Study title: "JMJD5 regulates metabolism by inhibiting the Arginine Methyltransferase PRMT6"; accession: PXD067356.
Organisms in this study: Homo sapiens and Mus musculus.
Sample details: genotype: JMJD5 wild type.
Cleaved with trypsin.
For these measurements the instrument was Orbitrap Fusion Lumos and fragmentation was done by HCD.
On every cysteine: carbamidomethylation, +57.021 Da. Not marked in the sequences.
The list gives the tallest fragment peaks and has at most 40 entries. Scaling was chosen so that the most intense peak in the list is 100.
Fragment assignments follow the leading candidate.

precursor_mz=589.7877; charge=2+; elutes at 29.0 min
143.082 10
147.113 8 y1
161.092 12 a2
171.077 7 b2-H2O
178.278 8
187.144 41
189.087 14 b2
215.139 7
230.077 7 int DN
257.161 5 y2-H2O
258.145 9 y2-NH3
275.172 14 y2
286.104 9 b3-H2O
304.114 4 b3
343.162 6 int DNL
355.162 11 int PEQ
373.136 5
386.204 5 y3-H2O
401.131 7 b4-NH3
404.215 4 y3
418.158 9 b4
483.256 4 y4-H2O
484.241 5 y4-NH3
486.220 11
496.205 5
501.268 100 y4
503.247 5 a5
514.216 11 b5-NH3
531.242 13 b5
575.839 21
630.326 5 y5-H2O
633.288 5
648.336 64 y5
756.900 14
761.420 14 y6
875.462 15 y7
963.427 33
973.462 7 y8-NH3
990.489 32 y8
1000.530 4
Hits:
* STDNLFPEQK (almost certain, 99%)
Modifications: none; Theoretical neutral mass: 1177.5615 Da; Precursor error: -0.6 ppm; Explained intensity: 71%; Protein: Rho GTPase-activating protein SYDE2 (SYDE2, Q5VT97); Residues: 1037-1046; Species: Homo sapiens